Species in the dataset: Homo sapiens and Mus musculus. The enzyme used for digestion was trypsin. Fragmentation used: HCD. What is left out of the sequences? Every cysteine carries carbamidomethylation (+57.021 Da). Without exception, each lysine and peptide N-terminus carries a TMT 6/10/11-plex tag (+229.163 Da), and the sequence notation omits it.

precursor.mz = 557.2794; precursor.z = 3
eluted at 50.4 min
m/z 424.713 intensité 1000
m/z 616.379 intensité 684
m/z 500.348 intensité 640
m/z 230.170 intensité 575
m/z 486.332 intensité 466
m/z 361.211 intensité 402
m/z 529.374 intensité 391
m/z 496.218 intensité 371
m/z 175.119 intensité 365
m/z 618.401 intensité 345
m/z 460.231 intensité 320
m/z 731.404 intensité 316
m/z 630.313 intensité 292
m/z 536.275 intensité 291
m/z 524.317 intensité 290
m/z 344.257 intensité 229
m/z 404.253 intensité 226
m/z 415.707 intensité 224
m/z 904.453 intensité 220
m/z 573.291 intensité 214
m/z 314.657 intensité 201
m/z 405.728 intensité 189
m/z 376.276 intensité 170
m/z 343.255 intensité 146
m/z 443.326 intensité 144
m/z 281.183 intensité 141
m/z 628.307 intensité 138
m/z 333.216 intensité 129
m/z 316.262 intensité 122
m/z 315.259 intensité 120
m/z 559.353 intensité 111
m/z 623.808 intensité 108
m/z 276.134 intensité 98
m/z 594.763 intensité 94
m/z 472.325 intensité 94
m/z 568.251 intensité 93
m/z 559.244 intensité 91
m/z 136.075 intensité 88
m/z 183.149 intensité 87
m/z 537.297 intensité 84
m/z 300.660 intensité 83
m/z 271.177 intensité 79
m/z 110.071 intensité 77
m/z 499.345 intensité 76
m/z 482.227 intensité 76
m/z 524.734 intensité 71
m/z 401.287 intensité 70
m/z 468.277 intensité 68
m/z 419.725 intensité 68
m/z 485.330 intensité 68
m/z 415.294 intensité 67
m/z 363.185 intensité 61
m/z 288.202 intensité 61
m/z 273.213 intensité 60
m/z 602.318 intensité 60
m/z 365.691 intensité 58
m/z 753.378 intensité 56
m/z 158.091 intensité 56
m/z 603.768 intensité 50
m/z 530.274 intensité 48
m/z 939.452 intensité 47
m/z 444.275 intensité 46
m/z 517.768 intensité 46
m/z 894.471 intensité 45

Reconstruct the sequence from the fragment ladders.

Precursor m/z = 557.2794, charge = 3+, neutral mass = 1668.816 Da.

y fragments, read from the C-terminus, starting with one water and one proton (19.018):
y1 175.119: +156.101 = R
y2 288.202: +113.083 = L/I
y3 401.287: +113.085 = L/I
y4 472.325: +71.038 = A
y5 559.353: +87.028 = S
y6 616.379: +57.026 = G
y7 731.404: +115.025 = D
y8 894.471: +163.067 = Y
MH+ exceeds the last y ion by 775.35, corresponding to a gap, left open

Reading, N- to C-terminus: [775.35]YDGSALLR (unresolved stretches are given as masses). Read L as L or I.

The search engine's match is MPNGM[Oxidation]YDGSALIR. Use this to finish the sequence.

775.35: [TMT6plex]-MPNGM[Oxidation], 775.356 by calculation
Calculated mass 1668.817 Da; observed 1668.816 Da.

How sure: almost certain, 98%
Explained peaks:
imm(Y) 136.075
y1-17 158.091
y1 175.119
tag ion 230.170
y2-17 271.177
y2 288.202
a1 333.216
b1 361.211
y3 401.287
y4 472.325
y5 559.353
y6 616.379
y7 731.404
y8 894.471